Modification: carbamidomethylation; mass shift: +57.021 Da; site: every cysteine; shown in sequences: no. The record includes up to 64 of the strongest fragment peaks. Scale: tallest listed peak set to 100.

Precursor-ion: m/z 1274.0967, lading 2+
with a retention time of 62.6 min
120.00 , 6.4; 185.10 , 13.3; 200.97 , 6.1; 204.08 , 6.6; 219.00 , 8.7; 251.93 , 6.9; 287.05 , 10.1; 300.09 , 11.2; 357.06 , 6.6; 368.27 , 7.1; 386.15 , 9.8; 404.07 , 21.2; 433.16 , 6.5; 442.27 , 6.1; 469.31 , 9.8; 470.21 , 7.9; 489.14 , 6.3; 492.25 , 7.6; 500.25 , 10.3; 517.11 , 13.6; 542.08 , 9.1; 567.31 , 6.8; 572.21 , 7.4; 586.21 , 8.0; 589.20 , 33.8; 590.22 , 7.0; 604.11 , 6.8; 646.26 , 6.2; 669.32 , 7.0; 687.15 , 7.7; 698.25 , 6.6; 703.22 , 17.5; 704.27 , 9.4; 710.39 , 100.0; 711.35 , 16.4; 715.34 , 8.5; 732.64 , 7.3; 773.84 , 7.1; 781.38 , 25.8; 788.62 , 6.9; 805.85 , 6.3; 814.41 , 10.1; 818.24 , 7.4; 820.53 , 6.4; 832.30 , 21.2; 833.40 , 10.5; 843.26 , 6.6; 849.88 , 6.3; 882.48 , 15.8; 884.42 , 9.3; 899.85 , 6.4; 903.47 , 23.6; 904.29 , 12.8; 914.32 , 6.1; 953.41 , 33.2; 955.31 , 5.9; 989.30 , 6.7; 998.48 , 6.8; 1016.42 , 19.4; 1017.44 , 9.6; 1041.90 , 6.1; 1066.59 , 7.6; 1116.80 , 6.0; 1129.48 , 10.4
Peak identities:
immonium F: 120.00
b3: 287.05
b4: 386.15
y4: 492.25
y5-NH3: 572.21
y5: 589.20
y5 iso1: 590.22
b7-NH3: 687.15
y6: 703.22
b7: 704.27
b8: 818.24
y7: 832.30
y7 iso1: 833.40
y8: 903.47
y8 iso1: 904.29
y9-H2O: 998.48
y9: 1016.42
y9 iso1: 1017.44
y10: 1129.48
Putative peptide: DGNVGNFNETEQILLAENPESEK - very strong, 99%
Chemical formula: C107H167N29O43 | Calculated mass: 2546.1773 Da | Precursor error: +0.6 ppm | Intensity explained: 32% | Bond coverage: 11 of 22 | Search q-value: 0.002 | Organism: Saccharomyces cerevisiae

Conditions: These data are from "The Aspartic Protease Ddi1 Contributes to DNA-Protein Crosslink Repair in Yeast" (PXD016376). Organism of origin: Saccharomyces cerevisiae. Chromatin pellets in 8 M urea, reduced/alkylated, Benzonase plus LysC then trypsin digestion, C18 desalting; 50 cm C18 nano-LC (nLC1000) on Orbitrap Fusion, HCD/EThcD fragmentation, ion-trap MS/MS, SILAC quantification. The sample: material: chromatin fraction. Cleavage enzyme: trypsin. Tandem mass spectra were obtained on Orbitrap Fusion by means of HCD fragmentation. Fragment m/z values are accurate only to about 0.5.